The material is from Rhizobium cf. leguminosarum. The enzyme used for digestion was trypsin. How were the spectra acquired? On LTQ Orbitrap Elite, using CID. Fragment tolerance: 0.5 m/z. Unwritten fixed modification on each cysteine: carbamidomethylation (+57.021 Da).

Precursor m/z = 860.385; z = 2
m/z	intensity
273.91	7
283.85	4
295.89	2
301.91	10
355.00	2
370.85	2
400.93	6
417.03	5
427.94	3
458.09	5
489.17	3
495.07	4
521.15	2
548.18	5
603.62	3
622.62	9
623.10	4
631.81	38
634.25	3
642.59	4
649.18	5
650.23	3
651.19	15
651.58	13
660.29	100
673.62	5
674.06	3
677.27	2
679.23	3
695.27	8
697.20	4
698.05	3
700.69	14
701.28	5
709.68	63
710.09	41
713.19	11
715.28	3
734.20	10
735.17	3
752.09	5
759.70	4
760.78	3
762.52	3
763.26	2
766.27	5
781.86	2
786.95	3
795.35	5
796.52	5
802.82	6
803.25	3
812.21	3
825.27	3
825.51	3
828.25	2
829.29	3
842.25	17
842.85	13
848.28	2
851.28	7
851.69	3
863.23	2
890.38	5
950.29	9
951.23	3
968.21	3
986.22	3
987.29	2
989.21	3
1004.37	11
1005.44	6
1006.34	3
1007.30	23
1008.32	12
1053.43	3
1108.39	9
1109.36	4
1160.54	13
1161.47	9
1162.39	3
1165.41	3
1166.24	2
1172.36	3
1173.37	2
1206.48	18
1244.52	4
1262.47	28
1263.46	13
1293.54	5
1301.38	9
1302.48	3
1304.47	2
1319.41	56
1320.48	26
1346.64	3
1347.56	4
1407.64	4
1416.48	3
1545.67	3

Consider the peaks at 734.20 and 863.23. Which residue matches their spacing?
Observed 129.03, residue mass 129.04, matched to glutamate (E).

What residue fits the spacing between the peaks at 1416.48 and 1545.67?
Observed difference: 129.19. Matching residue: glutamate (E). Residue mass: 129.04.

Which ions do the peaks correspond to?
273.91 -> a2, 301.91 -> b2, 417.03 -> y3, 458.09 -> b4, 548.18 -> y4, 622.62 -> y12-18(2+), 631.81 -> y12(2+), 651.19 -> y13-18(2+), 660.29 -> y13(2+), 677.27 -> y5, 695.27 -> b7-18, 700.69 -> y14-18(2+), 709.68 -> y14(2+), 713.19 -> b7, 734.20 -> y6, 735.17 -> y6 13C, 829.29 -> a9, 851.28 -> parent-18(2+), 863.23 -> y7, 950.29 -> y8, 951.23 -> y8 13C, 968.21 -> b10-18, 986.22 -> b10, 987.29 -> b10 13C, 989.21 -> y9-18, 1007.30 -> y9, 1008.32 -> y9 13C, 1108.39 -> y10, 1109.36 -> y10 13C, 1165.41 -> y11, 1166.24 -> y11 13C, 1172.36 -> b12, 1173.37 -> b12 13C, 1244.52 -> y12-18, 1262.47 -> y12, 1263.46 -> y12 13C, 1301.38 -> y13-18, 1319.41 -> y13, 1320.48 -> y13 13C, 1416.48 -> b14, 1545.67 -> b15

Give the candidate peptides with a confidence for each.
DWVGPGTGSEGEMLER
Probability: 0.99
Could also be: n/a

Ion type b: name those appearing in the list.
b2, b4, b7, b10, b12, b14 and b15.